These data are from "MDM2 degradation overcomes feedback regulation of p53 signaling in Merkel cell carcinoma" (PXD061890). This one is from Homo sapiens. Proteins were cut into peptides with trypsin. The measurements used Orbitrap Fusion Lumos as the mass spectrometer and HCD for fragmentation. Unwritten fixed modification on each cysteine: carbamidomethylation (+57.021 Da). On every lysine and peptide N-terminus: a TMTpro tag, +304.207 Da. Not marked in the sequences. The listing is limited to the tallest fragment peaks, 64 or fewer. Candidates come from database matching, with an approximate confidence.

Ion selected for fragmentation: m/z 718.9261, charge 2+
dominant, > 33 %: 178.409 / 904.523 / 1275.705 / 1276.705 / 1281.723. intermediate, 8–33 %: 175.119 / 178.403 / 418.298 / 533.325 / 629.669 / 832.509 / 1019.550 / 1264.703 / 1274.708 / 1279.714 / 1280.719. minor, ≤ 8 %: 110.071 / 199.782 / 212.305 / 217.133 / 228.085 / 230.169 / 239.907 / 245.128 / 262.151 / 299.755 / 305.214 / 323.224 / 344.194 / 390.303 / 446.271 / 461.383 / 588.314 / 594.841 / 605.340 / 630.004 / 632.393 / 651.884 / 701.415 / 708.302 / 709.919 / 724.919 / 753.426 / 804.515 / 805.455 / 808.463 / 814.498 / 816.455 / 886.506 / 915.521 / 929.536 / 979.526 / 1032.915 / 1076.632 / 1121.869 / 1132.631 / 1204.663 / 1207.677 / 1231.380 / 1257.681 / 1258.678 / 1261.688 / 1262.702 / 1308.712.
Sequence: LDVSLPFVSR (confident)
Precursor error: +1.2 ppm; Explained intensity: 27%; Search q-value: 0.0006; Protein: Mediator of DNA damage checkpoint protein 1 (MDC1, Q14676); Location: 133-142; Organism: Homo sapiens; Measured neutral mass: 1435.838 Da
Ions assigned: 175.119 = y1, 262.151 = y2, 605.340 = y5, 805.455 = y7, 904.523 = y8, 1019.550 = y9, 418.298 = b1, 533.325 = b2, 632.393 = b3, 832.509 = b5, 1076.632 = b7, 344.194 = y3-NH3, 588.314 = y5-NH3, 886.506 = y8-H2O, 701.415 = b4-H2O, 814.498 = b5-H2O, 390.303 = a1, 804.515 = a5, 709.919 = precursor-H2O^2, 305.214 = tag ion